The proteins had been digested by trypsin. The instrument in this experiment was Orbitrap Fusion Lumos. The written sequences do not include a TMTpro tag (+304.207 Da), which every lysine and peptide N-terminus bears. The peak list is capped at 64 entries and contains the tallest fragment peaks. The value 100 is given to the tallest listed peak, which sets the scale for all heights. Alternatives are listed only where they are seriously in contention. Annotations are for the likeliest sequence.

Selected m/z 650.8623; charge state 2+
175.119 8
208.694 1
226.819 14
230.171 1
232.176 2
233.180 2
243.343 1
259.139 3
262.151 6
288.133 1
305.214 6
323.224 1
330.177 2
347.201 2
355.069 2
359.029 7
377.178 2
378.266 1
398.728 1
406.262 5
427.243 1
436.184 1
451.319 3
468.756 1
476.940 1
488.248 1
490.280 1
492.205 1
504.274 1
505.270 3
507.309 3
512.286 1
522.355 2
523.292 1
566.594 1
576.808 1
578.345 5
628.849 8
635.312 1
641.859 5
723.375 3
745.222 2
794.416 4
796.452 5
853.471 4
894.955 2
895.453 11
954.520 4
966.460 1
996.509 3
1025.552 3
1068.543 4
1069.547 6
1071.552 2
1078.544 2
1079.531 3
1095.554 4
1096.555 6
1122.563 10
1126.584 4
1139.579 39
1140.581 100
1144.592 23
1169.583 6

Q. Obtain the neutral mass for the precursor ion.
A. (m/z − 1.00728) × 2 = 1299.710 Da.

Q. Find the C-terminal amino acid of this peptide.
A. Arginine, symbol R.

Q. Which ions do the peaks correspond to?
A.
* 175.119 = y1
* 347.201 = y3
* 505.270 = y5
* 723.375 = y7
* 794.416 = y8
* 895.453 = y9
* 406.262 = b1
* 507.309 = b2
* 578.345 = b3
* 796.452 = b5
* 853.471 = b6
* 954.520 = b7
* 1025.552 = b8
* 1126.584 = b9
* 259.139 = y2-NH3
* 330.177 = y3-NH3
* 488.248 = y5-NH3
* 635.312 = y6-NH3
* 378.266 = a1
* 641.859 = precursor-H2O++
* 377.178 = AFGT internal
* 305.214 = cleaved tag

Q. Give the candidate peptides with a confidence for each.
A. TTAAFGTATR - almost certain

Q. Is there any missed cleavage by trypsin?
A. None present.

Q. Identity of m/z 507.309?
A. At m/z 507.309: b2, corresponding to the first 2 residues (TT), charge 1+.